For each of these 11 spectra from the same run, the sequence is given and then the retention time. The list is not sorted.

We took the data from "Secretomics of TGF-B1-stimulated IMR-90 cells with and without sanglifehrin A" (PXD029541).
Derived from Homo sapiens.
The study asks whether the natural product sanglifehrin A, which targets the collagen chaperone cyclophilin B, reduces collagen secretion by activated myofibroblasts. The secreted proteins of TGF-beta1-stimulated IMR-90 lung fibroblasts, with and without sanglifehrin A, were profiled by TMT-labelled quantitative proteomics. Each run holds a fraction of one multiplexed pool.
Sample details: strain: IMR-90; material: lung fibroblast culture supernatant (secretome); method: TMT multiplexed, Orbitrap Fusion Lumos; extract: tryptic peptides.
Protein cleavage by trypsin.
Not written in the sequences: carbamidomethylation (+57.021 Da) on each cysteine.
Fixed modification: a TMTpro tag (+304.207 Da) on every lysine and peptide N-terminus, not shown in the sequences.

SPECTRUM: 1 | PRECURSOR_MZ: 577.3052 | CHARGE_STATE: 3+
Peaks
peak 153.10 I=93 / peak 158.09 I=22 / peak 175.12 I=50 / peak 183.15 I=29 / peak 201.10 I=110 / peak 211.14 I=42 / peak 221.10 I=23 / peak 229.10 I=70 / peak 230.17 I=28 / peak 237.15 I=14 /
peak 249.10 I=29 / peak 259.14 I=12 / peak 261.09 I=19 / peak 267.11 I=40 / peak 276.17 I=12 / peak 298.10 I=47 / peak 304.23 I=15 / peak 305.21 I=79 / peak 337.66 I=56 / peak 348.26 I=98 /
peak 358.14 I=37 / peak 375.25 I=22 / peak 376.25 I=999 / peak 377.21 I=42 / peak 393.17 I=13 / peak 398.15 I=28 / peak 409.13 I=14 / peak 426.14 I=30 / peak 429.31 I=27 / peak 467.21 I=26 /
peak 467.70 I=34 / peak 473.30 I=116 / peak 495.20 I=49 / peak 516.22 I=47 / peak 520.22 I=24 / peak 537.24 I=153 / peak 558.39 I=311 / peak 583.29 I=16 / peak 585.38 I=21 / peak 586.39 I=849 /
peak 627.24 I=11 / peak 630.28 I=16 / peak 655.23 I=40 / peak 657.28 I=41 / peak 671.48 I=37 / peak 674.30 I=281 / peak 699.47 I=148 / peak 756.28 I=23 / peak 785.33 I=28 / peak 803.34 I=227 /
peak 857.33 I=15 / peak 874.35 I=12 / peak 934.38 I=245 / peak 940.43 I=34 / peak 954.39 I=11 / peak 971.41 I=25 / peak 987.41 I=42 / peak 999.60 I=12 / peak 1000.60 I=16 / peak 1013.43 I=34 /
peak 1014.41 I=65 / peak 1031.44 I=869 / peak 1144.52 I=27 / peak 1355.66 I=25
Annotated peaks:
y1 +R: 175.12
y2 +T: 276.17
y3 +T: 377.21
y4 +C: 537.24
y5 +H: 674.30
y5++: 337.66
y6 +E: 803.34
y7 +M: 934.38
y7++: 467.70
y8 +P: 1031.44
y8++: 516.22
y9 +I: 1144.52
b1 +A: 376.25
b2 +P: 473.30
b3 +L: 586.39
b4 +I: 699.47
y1-NH3: 158.09
y2-NH3: 259.14
y4-NH3: 520.22
y5-NH3: 657.28
y6-H2O: 785.33
y6-H2O++: 393.17
y8-H2O: 1013.43
y8-NH3: 1014.41
a1: 348.26
a3: 558.39
a4: 671.48
internal PL-CO: 183.15
internal PM-CO: 201.10
internal PL: 211.14
internal PM: 229.10
internal EH-H2O: 249.10
internal ME: 261.09
internal EH: 267.11
internal HC: 298.10
internal PME: 358.14
internal MEH: 398.15
internal PMEH: 495.20
internal PMEHC: 655.23
internal PMEHCT: 756.28
intact tag: 305.21
What it could be:
1. APLIPMEHCTTR	99%
Elution time: 48.7 minutes

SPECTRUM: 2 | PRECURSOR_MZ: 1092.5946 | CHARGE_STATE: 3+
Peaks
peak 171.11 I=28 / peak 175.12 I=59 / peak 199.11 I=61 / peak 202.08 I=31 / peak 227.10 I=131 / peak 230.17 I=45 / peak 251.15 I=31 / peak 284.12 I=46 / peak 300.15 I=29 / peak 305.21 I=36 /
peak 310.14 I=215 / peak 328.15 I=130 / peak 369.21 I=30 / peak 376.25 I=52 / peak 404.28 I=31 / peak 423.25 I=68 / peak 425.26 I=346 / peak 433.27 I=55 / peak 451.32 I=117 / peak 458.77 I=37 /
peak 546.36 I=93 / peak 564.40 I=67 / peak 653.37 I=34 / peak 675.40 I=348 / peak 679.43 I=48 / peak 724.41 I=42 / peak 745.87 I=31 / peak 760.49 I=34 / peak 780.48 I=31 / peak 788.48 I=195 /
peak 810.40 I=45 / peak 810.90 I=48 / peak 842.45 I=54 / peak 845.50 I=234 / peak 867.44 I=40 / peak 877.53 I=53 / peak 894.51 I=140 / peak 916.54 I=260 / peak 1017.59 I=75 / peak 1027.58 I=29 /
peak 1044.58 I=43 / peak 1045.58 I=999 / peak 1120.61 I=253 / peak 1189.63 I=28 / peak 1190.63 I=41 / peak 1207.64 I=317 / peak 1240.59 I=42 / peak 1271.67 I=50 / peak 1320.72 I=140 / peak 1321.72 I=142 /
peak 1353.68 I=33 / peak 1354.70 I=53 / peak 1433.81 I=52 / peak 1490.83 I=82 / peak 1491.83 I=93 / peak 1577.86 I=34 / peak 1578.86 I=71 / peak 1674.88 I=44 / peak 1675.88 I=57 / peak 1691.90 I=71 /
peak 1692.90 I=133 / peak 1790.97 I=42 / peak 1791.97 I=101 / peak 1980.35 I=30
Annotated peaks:
y1 +R: 175.12
y3 +HI: 425.26
y5 +ID: 653.37
y6 +A: 724.41
y8 +GL: 894.51
y10 +PE: 1120.61
y11 +S: 1207.64
y12 +I: 1320.72
y13 +L: 1433.81
y14 +G: 1490.83
y15 +S: 1577.86
y16 +N: 1691.90
y17 +V: 1790.97
b1 +A: 376.25
b2 +G: 433.27
b3 +L: 546.36
b4 +E: 675.40
b5 +L: 788.48
b6 +G: 845.50
b7 +A: 916.54
b8 +E: 1045.58
b10 +PE: 1271.67
y11-H2O: 1189.63
y16-NH3: 1674.88
b8-H2O: 1027.58
b11-H2O: 1354.70
a5: 760.49
a8: 1017.59
internal GL: 171.11
internal EP-CO: 199.11
internal NS: 202.08
internal EP: 227.10
internal HI: 251.15
internal PEG: 284.12
internal GLE: 300.15
internal PET-H2O: 310.14
internal PET: 328.15
intact tag: 305.21
y11-H2O iso1: 1190.63
y12 iso1: 1321.72
y14 iso1: 1491.83
y16-NH3 iso1: 1675.88
y16 iso1: 1692.90
What it could be:
1. AGLELGAEPETIVNSGLISPEGLAIDHIR	99%
Elution time: 75.0 minutes

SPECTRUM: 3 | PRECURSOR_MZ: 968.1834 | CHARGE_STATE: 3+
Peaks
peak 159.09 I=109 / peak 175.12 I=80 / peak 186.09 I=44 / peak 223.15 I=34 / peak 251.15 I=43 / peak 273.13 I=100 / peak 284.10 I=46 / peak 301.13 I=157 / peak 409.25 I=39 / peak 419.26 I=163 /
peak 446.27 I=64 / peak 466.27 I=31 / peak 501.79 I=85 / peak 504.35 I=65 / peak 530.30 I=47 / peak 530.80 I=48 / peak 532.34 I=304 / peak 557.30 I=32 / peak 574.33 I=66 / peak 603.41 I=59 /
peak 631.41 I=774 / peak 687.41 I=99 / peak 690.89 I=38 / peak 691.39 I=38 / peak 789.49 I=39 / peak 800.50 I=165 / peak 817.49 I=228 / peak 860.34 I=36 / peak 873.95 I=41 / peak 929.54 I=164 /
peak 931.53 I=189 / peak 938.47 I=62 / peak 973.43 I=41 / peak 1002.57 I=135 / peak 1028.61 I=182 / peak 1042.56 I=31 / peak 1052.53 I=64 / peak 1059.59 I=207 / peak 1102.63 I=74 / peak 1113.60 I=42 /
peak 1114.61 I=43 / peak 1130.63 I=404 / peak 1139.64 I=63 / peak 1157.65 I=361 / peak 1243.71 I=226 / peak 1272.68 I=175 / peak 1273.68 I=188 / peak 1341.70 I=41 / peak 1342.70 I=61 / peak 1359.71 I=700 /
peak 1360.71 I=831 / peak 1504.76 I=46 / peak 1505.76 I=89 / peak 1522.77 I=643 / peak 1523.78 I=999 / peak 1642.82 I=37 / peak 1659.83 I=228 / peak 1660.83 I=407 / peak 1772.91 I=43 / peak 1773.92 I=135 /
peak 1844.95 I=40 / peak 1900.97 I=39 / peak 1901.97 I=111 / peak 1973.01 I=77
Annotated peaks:
y1 +R: 175.12
y4 +GLT: 446.27
y5 +Q: 574.33
y6 +I: 687.41
y7 +I: 800.50
y8 +E: 929.54
y9 +V: 1028.61
y10 +E: 1157.65
y11 +D: 1272.68
y12 +S: 1359.71
y13 +Y: 1522.77
y14 +H: 1659.83
y15 +L: 1772.91
y17 +GA: 1900.97
b1 +N: 419.26
b2 +L: 532.34
b3 +V: 631.41
b4 +W: 817.49
b5 +N: 931.53
b6 +A: 1002.57
b7 +G: 1059.59
b8 +A: 1130.63
b9 +L: 1243.71
b10++ +H: 690.89
y5-NH3: 557.30
y10-H2O: 1139.64
y12-H2O: 1341.70
y13-H2O: 1504.76
y14-NH3: 1642.82
b7-NH3: 1042.56
b8-NH3: 1113.60
a2: 504.35
a3: 603.41
a4: 789.49
a8: 1102.63
internal NA: 186.09
internal LH-CO: 223.15
internal LH: 251.15
internal WN-CO: 273.13
internal WN: 301.13
W immonium: 159.09
b10++ iso1: 691.39
b8-NH3 iso1: 1114.61
y11 iso1: 1273.68
y12-H2O iso1: 1342.70
y12 iso1: 1360.71
y13 iso1: 1523.78
y14 iso1: 1660.83
What it could be:
1. NLVWNAGALHYSDEVEIIQGLTR	99%
Elution time: 72.5 minutes

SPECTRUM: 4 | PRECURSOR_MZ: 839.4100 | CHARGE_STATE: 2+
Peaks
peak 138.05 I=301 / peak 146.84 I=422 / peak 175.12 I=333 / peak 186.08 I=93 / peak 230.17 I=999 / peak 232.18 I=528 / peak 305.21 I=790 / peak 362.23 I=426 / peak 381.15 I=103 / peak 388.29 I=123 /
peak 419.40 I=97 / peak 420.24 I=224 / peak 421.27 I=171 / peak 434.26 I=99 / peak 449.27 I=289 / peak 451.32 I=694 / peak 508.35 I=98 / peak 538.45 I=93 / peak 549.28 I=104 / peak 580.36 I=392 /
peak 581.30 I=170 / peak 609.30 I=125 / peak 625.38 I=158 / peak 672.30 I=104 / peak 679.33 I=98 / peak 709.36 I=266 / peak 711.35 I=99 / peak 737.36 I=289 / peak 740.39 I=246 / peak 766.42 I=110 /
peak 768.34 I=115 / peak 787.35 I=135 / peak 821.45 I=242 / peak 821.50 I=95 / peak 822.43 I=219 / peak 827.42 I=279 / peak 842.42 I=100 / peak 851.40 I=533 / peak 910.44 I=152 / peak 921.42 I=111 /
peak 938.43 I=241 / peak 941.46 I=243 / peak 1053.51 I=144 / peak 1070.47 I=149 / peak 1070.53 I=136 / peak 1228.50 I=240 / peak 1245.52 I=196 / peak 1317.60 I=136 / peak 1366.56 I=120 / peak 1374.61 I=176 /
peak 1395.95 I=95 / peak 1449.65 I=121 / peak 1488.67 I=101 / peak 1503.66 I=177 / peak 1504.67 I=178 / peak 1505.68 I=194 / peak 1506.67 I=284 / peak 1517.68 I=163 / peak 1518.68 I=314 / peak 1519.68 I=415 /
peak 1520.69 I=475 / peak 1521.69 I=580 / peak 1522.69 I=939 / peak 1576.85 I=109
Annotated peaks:
y1 +K: 451.32
y2 +E: 580.36
y3 +C: 740.39
y4 +S: 827.42
y5 +N: 941.46
b1 +G: 362.23
b2 +S: 449.27
b3 +C: 609.30
b4 +Q: 737.36
b5 +N: 851.40
b6 +S: 938.43
a2: 421.27
a3: 581.30
a4: 709.36
a6: 910.44
intact tag: 305.21
What it could be:
1. GSCQNSCEK	99%
Elution time: 30.8 minutes

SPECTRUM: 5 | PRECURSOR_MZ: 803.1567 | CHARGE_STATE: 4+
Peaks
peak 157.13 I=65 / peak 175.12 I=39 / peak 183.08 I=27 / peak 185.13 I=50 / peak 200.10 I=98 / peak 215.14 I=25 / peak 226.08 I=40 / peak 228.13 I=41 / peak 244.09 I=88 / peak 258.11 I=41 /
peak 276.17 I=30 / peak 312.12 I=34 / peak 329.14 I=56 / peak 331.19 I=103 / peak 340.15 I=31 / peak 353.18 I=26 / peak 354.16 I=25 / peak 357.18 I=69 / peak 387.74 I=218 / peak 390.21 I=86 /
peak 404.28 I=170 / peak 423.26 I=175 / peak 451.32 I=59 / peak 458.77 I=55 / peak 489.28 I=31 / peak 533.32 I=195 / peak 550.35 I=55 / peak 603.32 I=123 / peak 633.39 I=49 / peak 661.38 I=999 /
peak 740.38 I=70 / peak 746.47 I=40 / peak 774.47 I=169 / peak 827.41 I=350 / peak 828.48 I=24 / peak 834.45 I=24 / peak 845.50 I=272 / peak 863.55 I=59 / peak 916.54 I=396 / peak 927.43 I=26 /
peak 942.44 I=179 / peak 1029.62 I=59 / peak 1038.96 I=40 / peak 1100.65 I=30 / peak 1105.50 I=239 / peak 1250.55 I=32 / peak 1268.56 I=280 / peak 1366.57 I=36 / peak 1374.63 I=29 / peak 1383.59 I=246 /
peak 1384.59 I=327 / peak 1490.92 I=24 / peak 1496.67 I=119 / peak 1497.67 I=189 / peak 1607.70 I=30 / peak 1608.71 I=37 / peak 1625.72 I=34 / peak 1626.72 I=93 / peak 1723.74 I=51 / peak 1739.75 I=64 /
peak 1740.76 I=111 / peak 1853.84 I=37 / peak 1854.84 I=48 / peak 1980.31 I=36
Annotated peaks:
y1 +R: 175.12
y2 +T: 276.17
y3 +N: 390.21
y4 +V: 489.28
y5 +N: 603.32
y6 +H: 740.38
y7 +S: 827.41
y8 +D: 942.44
y9 +Y: 1105.50
y10 +Y: 1268.56
y11 +D: 1383.59
y12 +L: 1496.67
y13 +E: 1625.72
y14 +N: 1739.75
b1 +V: 404.28
b2 +E: 533.32
b3 +Q: 661.38
b4 +I: 774.47
b5 +A: 845.50
b6 +A: 916.54
b7 +I: 1029.62
b8 +A: 1100.65
y10-H2O: 1250.55
y11-NH3: 1366.57
y13-H2O: 1607.70
b5-NH3: 828.48
a3: 633.39
a4: 746.47
internal IA-CO: 157.13
internal IA: 185.13
internal AQ: 200.10
internal NE-H2O: 226.08
internal LN: 228.13
internal NE: 244.09
internal EQ: 258.11
internal AQE: 329.14
internal ELN: 357.18
y11 iso1: 1384.59
y12 iso1: 1497.67
y13-H2O iso1: 1608.71
y14 iso1: 1740.76
What it could be:
1. VEQIAAIAQELNELDYYDSHNVNTR	99%
Elution time: 81.3 minutes

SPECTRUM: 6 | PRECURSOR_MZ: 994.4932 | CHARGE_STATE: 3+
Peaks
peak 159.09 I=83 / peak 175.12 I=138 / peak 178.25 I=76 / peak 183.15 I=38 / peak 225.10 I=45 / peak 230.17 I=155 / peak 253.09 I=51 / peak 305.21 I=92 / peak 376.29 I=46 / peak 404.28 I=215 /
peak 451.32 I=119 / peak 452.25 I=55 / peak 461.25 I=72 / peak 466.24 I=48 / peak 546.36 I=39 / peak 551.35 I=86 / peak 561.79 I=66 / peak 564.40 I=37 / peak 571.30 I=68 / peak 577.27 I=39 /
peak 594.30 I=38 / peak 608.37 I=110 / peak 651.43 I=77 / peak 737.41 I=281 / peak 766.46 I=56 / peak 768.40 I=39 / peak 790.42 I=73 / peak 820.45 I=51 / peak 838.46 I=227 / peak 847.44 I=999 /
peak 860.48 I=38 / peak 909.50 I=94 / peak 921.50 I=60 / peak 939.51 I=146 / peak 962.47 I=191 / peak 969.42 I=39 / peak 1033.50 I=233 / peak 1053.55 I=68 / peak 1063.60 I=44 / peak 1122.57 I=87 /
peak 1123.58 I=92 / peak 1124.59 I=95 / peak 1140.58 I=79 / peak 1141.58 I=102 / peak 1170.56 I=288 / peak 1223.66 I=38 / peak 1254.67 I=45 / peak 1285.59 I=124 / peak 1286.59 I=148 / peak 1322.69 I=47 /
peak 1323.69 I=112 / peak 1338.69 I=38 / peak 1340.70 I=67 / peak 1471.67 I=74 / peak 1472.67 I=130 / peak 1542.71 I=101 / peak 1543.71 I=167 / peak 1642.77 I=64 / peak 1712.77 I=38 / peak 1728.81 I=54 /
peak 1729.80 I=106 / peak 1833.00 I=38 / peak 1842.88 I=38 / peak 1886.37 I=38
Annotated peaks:
y1 +R: 175.12
y3 +QY: 466.24
y4 +Q: 594.30
y6 +PV: 790.42
y7 +G: 847.44
y8 +D: 962.47
y9 +A: 1033.50
y10 +H: 1170.56
y11 +D: 1285.59
y12 +W: 1471.67
y13 +A: 1542.71
y15 +SV: 1728.81
b1 +V: 404.28
b2 +F: 551.35
b3 +G: 608.37
b4 +E: 737.41
b5 +T: 838.46
b6 +T: 939.51
b7 +N: 1053.55
b8 +S: 1140.58
b10 +LS: 1340.70
y4-NH3: 577.27
b5-H2O: 820.45
b6-H2O: 921.50
b8-H2O: 1122.57
b10-H2O: 1322.69
a1: 376.29
internal DH-CO: 225.10
internal DH: 253.09
W immonium: 159.09
intact tag: 305.21
b8-H2O iso1: 1123.58
b8 iso1: 1141.58
y11 iso1: 1286.59
y12 iso1: 1472.67
y13 iso1: 1543.71
y15 iso1: 1729.80
What it could be:
1. VFGETTNSLSVAWDHADGPVQQYR	99%
Elution time: 66.3 minutes

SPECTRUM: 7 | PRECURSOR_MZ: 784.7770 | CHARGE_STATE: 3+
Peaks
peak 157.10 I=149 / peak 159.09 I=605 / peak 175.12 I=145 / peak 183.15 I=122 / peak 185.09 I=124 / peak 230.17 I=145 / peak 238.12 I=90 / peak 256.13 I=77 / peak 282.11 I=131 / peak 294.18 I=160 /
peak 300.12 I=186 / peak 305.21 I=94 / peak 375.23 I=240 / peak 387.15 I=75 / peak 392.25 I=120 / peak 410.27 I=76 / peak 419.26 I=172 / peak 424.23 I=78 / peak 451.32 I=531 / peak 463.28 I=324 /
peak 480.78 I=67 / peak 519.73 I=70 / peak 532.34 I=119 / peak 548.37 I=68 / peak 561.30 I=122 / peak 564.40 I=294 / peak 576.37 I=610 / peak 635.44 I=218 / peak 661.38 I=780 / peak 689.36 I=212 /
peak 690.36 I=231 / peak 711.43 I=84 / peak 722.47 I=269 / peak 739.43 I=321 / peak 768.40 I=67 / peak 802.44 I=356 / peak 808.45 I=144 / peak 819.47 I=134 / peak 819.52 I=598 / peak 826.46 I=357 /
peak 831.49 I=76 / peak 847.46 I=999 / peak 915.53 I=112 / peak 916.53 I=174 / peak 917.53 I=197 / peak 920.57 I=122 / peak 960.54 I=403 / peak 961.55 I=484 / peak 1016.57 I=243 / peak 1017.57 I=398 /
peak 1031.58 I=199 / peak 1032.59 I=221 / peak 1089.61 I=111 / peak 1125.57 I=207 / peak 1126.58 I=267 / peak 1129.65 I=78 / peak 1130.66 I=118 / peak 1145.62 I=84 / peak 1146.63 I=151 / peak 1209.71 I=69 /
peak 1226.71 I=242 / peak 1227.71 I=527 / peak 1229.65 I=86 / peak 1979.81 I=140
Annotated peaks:
y1 +K: 451.32
y2 +L: 564.40
y3 +A: 635.44
y4 +S: 722.47
y5 +P: 819.52
y5++: 410.27
y6 +T: 920.57
b1 +N: 419.26
b2 +L: 532.34
b3 +E: 661.38
b4 +W: 847.46
b5 +I: 960.54
b6 +A: 1031.58
b8 +GG: 1145.62
b9-NH3: 1229.65
a4: 819.47
internal PSA-H2O: 238.12
internal PSA: 256.13
W immonium: 159.09
intact tag: 305.21
b5 iso1: 961.55
b6 iso1: 1032.59
What it could be:
1. NLEWIAGGTWTPSALK	99%
Probable second peptide in the scan: SALYSPSDPLTLLQADTVR, charge 3, m/z 784.43; its peaks: y1 175.12, y3 375.23, b2 463.28, y5 561.30, b3 576.37, y6 689.36, b4 739.43, y7 802.44, b5 826.46, y8 915.53, y9 1016.57, b8 1125.57, y10 1129.65, y11 1226.71
Elution time: 72.0 minutes

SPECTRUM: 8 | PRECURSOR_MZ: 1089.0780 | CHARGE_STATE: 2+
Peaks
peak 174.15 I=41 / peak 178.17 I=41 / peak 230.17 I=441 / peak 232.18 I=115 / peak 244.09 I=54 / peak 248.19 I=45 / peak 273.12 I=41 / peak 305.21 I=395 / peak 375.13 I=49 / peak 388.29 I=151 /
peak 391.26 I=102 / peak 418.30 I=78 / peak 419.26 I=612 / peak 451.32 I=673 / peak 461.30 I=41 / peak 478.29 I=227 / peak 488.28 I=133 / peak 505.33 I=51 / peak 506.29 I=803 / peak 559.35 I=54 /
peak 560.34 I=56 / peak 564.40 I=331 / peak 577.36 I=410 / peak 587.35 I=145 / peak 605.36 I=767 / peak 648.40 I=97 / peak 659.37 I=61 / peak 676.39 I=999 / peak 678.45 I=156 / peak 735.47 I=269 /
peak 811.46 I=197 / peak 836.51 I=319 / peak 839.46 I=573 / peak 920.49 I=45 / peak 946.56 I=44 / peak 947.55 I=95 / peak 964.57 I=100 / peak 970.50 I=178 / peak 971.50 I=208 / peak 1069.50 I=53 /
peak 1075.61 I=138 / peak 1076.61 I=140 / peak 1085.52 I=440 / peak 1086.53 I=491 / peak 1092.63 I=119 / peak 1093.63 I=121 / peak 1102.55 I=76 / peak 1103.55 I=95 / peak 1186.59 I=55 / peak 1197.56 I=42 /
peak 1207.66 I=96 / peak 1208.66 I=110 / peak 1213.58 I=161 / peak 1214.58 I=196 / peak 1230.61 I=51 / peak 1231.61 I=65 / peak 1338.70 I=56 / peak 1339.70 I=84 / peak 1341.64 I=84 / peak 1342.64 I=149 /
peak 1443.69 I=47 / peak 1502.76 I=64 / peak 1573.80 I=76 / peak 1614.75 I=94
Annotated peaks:
y1 +K: 451.32
y2 +L: 564.40
y3 +N: 678.45
y4 +G: 735.47
y5 +T: 836.51
y6 +Q: 964.57
y7 +Q: 1092.63
y8 +D: 1207.66
y9 +M: 1338.70
b1 +N: 419.26
b2 +S: 506.29
b3 +V: 605.36
b4 +A: 676.39
b5 +Y: 839.46
b6 +M: 970.50
b7 +D: 1085.52
b8 +Q: 1213.58
b9 +Q: 1341.64
y6-H2O: 946.56
y6-NH3: 947.55
y7-NH3: 1075.61
b2-H2O: 488.28
b3-H2O: 587.35
b4-NH3: 659.37
a1: 391.26
a2: 478.29
a3: 577.36
a4: 648.40
a5: 811.46
internal DQ: 244.09
internal TGN: 273.12
internal MDQ: 375.13
intact tag: 305.21
b6 iso1: 971.50
y7-NH3 iso1: 1076.61
b7 iso1: 1086.53
y7 iso1: 1093.63
y8 iso1: 1208.66
b8 iso1: 1214.58
y9 iso1: 1339.70
What it could be:
1. NSVAYMDQQTGNLK	99%
Elution time: 54.4 minutes

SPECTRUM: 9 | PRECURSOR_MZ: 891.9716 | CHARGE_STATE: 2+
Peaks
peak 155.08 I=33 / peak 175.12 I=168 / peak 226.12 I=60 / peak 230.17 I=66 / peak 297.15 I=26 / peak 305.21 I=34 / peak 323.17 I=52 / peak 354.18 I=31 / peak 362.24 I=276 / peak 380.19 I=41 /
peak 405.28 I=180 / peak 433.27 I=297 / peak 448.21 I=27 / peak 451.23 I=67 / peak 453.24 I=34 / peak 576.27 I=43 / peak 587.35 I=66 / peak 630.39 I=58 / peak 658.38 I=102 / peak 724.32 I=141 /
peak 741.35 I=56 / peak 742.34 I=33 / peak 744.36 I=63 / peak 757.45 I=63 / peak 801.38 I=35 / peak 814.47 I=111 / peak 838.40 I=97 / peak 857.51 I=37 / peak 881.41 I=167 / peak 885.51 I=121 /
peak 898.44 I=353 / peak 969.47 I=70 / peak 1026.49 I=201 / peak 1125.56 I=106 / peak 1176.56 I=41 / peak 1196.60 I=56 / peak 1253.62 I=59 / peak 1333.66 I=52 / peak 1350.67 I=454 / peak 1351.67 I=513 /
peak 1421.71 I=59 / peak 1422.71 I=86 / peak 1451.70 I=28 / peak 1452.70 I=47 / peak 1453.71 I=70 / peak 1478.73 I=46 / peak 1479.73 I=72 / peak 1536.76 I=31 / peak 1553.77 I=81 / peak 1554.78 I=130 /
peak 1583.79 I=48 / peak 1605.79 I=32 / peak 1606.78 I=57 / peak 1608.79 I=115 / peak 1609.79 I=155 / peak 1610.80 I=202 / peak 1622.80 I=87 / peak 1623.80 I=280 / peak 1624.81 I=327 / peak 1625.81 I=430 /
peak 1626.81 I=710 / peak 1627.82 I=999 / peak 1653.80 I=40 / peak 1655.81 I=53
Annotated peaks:
y1 +R: 175.12
y4 +TGD: 448.21
y6 +GA: 576.27
y8 +PA: 744.36
y9 +G: 801.38
y10 +P: 898.44
y11 +A: 969.47
y12 +G: 1026.49
y13 +V: 1125.56
y14 +A: 1196.60
y15 +G: 1253.62
y16 +P: 1350.67
y17 +A: 1421.71
b1 +G: 362.24
b2 +A: 433.27
b4 +PG: 587.35
b5 +A: 658.38
b6 +V: 757.45
b7 +G: 814.47
b8 +A: 885.51
y10-NH3: 881.41
y16-NH3: 1333.66
a2: 405.28
a5: 630.39
a8: 857.51
internal APG: 226.12
internal APGA: 297.15
internal APGP: 323.17
internal PGPAG: 380.19
internal PGPAGA: 451.23
internal PGAVGA: 453.24
intact tag: 305.21
y16 iso1: 1351.67
y17 iso1: 1422.71
What it could be:
1. GAPGAVGAPGPAGATGDR	99%
Elution time: 46.4 minutes

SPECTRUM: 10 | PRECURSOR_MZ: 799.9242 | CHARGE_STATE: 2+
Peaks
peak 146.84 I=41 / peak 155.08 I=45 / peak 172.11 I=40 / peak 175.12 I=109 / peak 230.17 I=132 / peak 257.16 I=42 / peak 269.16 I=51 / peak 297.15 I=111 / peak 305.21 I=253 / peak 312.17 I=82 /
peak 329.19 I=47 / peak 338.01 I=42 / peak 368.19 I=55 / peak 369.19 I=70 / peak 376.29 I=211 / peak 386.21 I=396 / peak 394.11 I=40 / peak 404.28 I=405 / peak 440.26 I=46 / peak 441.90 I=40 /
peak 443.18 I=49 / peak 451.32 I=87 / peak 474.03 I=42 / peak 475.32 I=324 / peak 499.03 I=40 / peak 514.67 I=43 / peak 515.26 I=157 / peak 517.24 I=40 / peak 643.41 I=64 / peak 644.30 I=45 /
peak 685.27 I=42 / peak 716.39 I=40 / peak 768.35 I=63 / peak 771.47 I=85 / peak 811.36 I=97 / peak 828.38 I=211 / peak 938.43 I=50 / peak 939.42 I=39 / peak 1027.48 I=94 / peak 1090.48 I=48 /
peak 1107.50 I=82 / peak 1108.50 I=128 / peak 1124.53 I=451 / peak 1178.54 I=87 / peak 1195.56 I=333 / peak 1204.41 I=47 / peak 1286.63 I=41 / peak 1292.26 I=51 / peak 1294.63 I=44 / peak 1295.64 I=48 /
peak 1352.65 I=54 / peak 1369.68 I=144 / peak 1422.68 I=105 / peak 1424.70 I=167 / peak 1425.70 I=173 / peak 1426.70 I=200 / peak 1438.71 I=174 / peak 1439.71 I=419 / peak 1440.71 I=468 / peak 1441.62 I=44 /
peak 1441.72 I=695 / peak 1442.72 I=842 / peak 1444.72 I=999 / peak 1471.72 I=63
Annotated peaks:
y1 +R: 175.12
y3 +PG: 329.19
y4 +G: 386.21
y5 +E: 515.26
y6 +E: 644.30
y8 +PS: 828.38
y10 +AQ: 1027.48
y11 +P: 1124.53
y12 +A: 1195.56
b1 +V: 404.28
b2 +A: 475.32
b4 +PA: 643.41
b5 +Q: 771.47
y3-NH3: 312.17
y4-NH3: 369.19
y8-NH3: 811.36
y9-H2O: 938.43
y9-NH3: 939.42
y11-NH3: 1107.50
y12-NH3: 1178.54
a1: 376.29
internal PAQ: 297.15
internal APAQ: 368.19
internal PSEE: 443.18
intact tag: 305.21
What it could be:
1. VAPAQPSEEGPGR	99%
Elution time: 46.5 minutes

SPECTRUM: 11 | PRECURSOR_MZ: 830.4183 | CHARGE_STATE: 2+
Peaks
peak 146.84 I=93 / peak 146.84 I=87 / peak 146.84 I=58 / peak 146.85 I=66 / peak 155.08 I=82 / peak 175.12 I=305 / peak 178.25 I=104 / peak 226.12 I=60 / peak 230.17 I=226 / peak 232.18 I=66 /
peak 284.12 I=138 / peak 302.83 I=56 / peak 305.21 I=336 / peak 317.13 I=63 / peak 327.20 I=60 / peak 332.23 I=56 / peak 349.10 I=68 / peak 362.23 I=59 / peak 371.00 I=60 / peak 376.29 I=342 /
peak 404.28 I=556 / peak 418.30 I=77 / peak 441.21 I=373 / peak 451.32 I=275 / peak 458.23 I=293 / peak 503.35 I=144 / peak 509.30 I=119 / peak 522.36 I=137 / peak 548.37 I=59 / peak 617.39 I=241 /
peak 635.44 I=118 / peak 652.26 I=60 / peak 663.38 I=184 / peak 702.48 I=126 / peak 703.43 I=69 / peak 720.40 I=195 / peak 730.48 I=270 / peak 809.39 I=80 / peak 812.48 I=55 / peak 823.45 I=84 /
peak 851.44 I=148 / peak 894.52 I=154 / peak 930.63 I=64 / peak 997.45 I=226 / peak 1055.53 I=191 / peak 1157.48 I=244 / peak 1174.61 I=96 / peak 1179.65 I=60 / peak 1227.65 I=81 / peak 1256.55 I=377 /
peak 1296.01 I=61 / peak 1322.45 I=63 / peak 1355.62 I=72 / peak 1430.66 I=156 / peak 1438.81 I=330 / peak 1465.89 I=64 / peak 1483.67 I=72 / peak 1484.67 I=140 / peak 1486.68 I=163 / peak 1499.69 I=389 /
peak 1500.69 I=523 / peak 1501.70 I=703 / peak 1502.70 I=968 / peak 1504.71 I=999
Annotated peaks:
y1 +R: 175.12
y4 +PGE: 458.23
y7 +FGF: 809.39
y9 +GM: 997.45
y10 +C: 1157.48
y11 +V: 1256.55
b1 +V: 404.28
b2 +V: 503.35
b3 +C: 663.38
b4 +G: 720.40
b5 +M: 851.44
b7 +FG: 1055.53
y4-NH3: 441.21
a1: 376.29
a5: 823.45
internal PGE: 284.12
internal VCG: 317.13
internal CGM: 349.10
intact tag: 305.21
What it could be:
1. VVCGMFGFPGER	99%
Elution time: 65.5 minutes